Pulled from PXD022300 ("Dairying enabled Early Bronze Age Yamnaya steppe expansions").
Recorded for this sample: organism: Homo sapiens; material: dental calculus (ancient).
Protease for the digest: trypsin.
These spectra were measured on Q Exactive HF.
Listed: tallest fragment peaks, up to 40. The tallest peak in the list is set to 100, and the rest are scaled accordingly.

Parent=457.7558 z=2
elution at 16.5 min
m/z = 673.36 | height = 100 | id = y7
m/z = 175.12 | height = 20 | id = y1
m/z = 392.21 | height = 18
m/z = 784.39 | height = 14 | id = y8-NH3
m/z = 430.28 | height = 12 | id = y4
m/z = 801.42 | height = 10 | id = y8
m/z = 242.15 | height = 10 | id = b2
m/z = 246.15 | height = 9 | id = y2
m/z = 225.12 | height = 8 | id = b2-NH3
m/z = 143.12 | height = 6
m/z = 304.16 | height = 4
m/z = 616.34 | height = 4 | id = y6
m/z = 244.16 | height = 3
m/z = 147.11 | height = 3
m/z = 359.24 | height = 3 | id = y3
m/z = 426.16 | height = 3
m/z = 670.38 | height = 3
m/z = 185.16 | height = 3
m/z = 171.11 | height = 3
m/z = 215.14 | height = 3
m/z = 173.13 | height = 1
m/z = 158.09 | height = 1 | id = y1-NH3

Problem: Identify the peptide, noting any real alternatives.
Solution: IQGGQ[+0.9840]AIAR (confidence 0.95)

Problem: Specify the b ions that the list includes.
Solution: b2.

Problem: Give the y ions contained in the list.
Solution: y1, y2, y3, y4, y6, y7 and y8.